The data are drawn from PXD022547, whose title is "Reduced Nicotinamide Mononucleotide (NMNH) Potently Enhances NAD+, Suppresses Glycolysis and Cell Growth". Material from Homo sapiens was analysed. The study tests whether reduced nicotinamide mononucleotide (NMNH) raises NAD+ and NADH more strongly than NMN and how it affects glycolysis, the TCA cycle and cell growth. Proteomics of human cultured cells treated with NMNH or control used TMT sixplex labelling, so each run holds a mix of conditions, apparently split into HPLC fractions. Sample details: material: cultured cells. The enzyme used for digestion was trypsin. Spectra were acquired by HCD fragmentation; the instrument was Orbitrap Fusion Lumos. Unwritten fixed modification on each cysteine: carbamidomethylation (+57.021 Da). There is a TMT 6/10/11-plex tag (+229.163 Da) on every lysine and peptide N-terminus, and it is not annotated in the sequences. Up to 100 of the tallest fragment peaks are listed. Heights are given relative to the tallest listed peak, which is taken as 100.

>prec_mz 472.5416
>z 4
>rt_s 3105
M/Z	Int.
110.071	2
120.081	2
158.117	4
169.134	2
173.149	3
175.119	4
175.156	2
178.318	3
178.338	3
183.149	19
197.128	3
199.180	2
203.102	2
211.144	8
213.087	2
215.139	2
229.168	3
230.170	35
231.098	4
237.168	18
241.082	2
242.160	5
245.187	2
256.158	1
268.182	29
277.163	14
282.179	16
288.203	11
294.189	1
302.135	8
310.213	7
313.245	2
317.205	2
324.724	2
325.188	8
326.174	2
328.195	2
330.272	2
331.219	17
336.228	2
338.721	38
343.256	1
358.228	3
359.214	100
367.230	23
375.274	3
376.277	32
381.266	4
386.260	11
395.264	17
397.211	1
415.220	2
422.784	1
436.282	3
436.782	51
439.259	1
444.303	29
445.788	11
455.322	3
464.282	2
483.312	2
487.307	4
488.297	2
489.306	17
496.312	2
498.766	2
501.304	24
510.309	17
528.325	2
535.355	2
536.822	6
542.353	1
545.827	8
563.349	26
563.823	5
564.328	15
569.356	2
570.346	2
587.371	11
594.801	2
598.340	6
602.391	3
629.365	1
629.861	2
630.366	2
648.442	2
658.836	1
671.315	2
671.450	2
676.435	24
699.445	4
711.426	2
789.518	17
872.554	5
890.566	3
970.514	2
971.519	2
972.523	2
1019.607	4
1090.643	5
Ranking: {"HPVLLTEAPLNPK": 0.99}
PTMs: only the fixed ones
Theoretical neutral mass: 1886.1395 Da
Precursor mass error: -1.2 ppm
Intensity explained: 58%
Observed mass: 1886.137 Da
Specificity: one end was not made by the enzyme
Stretches of unproven order: P9-L10
Matched peaks: y1 376.277, y2(2+) 237.168, y3 587.371, y3(2+) 294.189, b1 367.230, b2 464.282, b3 563.349, b3(2+) 282.179, b4 676.435, b4(2+) 338.721, b5 789.518, b5(2+) 395.264, b6 890.566, b6(2+) 445.788, b7 1019.607, b7(2+) 510.309, b8 1090.643, b8(2+) 545.827, y2-H2O 455.322, y3-NH3 570.346, b5-H2O(2+) 386.260, b6-H2O 872.554, b6-H2O(2+) 436.782, b7-H2O(2+) 501.304, b8-H2O(2+) 536.822, a3 535.355, a4 648.442, internal-PV-CO 169.134, internal-PL-CO 183.149, internal-PV 197.128, internal-TE-CO 203.102, internal-PL 211.144, internal-TE-H2O 213.087, internal-LT 215.139, internal-TE 231.098, internal-TEA 302.135, internal-PVL 310.213, internal-PLN 325.188, internal-LTEA 415.220, imm H 110.071, tag ion 230.170